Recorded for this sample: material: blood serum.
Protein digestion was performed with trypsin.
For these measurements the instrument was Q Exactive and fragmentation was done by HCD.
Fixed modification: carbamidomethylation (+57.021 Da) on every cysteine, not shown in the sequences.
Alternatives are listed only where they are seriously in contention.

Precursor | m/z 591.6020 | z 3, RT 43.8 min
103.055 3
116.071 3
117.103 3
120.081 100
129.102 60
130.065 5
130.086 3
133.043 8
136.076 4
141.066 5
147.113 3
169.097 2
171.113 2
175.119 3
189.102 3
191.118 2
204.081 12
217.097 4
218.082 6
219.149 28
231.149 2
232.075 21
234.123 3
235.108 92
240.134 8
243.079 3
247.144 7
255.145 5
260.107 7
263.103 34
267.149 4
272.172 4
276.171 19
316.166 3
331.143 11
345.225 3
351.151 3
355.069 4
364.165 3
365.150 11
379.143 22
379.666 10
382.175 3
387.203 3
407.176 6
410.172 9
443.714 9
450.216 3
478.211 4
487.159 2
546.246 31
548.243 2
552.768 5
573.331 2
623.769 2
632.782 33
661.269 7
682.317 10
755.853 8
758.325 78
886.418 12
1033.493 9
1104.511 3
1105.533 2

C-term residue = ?
Arginine [R].

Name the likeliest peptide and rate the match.
N[Deamidated]FFVCAFKPDGGCPR (secure)

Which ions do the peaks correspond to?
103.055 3 ?
116.071 3 ?
117.103 3 ?
120.081 100 immonium F
129.102 60 ?
130.065 5 ?
130.086 3 ?
133.043 8 immonium C(cam)
136.076 4 ?
141.066 5 ?
147.113 3 ?
169.097 2 ?
171.113 2 ?
175.119 3 y_1
189.102 3 ?
191.118 2 ?
204.081 12 CA-CO internal
217.097 4 ?
218.082 6 ?
219.149 28 FV-CO internal
231.149 2 ?
232.075 21 CA internal
234.123 3 ?
235.108 92 a_2
240.134 8 ?
243.079 3 ?
247.144 7 FV internal
255.145 5 y_2-NH3
260.107 7 VC internal
263.103 34 b_2
267.149 4 ?
272.172 4 y_2
276.171 19 FK internal
316.166 3 ?
331.143 11 y_6²⁺
345.225 3 ?
351.151 3 ?
355.069 4 ?
364.165 3 ?
365.150 11 ?
379.143 22 CAF internal
379.666 10 y_7²⁺
382.175 3 a_3
387.203 3 ?
407.176 6 FVC internal
410.172 9 b_3
443.714 9 y_8²⁺
450.216 3 ?
478.211 4 FVCA internal
487.159 2 PDGGC internal
546.246 31 y_5
548.243 2 ?
552.768 5 y_10²⁺
573.331 2 ?
623.769 2 ?
632.782 33 y_11²⁺
661.269 7 y_6
682.317 10 y_12²⁺
755.853 8 y_13²⁺
758.325 78 y_7
886.418 12 y_8
1033.493 9 y_9
1104.511 3 ?
1105.533 2 ?

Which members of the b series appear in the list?
b2 and b3.

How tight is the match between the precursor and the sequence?
The calculated m/z comes out at 591.6010, for an error of +1.8 ppm.